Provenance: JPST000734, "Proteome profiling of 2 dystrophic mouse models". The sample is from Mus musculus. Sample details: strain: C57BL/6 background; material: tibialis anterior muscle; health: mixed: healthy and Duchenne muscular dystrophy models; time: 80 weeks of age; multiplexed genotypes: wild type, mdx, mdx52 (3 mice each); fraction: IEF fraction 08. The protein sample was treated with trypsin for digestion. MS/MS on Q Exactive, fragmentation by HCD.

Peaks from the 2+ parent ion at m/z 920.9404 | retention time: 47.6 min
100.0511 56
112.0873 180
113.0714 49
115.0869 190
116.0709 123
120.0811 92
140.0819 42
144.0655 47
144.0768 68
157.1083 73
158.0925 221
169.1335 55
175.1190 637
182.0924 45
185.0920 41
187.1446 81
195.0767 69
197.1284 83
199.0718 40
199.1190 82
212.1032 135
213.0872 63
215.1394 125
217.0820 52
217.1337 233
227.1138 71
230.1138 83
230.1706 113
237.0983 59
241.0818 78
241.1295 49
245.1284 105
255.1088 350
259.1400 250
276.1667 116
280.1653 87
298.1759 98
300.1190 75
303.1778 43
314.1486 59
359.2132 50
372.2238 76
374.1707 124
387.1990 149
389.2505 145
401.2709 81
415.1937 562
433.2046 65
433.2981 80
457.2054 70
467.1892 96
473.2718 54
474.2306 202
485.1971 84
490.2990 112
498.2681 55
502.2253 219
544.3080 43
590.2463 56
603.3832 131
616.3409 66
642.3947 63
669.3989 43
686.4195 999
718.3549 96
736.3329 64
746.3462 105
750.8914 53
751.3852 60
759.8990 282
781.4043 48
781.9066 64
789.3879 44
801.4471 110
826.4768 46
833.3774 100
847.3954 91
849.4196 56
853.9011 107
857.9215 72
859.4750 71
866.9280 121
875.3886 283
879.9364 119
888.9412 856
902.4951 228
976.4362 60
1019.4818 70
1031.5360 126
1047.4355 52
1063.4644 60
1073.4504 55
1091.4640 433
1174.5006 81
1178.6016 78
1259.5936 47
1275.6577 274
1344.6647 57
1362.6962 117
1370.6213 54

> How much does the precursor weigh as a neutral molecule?
By the relation M = (m/z − 1.00728) × 2, M is 1839.866 Da.

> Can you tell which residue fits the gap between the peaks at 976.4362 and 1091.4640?
Here the gap is 115.0278, a match for aspartate (D) with its residue mass of 115.0269.

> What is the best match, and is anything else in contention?
(ac)-TDRSPFETDM(ox)LTLTR
ID confidence: 0.99
Lower-ranked matches: none close

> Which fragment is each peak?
{"y6-64": 686.4195, "precursor-64^2": 888.9412, "y1": 175.1190, "b3": 415.1937, "b9": 1091.4640, "b7": 875.3886, "y11-64": 1275.6577, "y2-17": 259.1400, "y8-64": 902.4951, "y1-17": 158.0925, "b4": 502.2253, "a4": 474.2306, "imm R-17": 112.0873, "a3": 387.1990, "y3": 389.2505, "y5": 603.3832, "y9-64": 1031.5360, "PFE internal": 374.1707, "a1": 116.0709, "y12-64": 1362.6962, "y2": 276.1667, "y4": 490.2990, "y7-64": 801.4471, "b6": 746.3462, "a6": 718.3549, "imm F": 120.0811, "a7": 847.3954, "b4-17": 485.1971, "b10-64": 1174.5006, "b2-18": 241.0818, "y10-64": 1178.6016, "y3-17": 372.2238, "y1-18": 157.1083, "b8": 976.4362, "a9": 1063.4644, "PFETD internal": 590.2463, "y14^2": 849.4196, "b9-18": 1073.4504, "y4-17": 473.2718, "b1": 144.0655}

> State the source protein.
Fructose-1,6-bisphosphatase isozyme 2 (Fbp2, P70695), residues 2 to 16.